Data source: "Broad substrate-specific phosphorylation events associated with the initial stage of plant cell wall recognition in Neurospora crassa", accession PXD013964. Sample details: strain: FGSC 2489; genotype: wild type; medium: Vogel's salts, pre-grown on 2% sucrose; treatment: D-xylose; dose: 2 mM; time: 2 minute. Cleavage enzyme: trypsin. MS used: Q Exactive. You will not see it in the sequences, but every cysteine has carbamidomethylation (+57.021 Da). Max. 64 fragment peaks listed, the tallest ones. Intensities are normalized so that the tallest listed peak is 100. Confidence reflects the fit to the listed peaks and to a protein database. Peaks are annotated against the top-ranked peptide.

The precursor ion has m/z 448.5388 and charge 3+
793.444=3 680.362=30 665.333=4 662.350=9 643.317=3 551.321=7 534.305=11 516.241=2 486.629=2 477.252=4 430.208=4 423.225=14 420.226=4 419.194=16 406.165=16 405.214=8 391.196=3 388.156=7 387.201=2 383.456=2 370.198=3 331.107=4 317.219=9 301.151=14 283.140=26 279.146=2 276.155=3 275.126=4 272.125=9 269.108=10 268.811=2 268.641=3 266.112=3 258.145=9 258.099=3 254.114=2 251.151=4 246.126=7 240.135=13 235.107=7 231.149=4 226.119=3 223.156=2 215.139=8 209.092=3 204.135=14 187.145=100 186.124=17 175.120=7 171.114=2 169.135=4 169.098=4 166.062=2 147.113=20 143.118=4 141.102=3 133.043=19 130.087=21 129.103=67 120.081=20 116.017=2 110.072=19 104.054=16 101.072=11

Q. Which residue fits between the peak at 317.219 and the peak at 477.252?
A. Subtraction gives 160.033, which matches the residue mass of cysteine (C) with carbamidomethylation (160.031).

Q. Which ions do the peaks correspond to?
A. 147.11 [y1 +K], 204.14 [y2 +G], 317.22 [y3 +L], 477.25 [y4 +C], 665.33 [y6 +ST], 269.11 [b2 +MH], 406.17 [b3 +H], 129.10 [y1-H2O], 130.09 [y1-NH3], 186.12 [y2-H2O], 388.16 [b3-H2O], 104.05 [imm(M)], 110.07 [imm(H)], 133.04 [imm(C(cam))]

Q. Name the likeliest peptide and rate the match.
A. MHHLCSTCLGK
P(correct): 0.99

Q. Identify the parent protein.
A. Large ribosomal subunit protein bL32m (mrpl32, Q1K4P1), residues 103 to 113.

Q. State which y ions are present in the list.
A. y1, y2, y3, y4 and y6.

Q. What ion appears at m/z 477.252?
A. mz=477.252; ion=y4; description=the last 4 residues (CLGK), charge 1+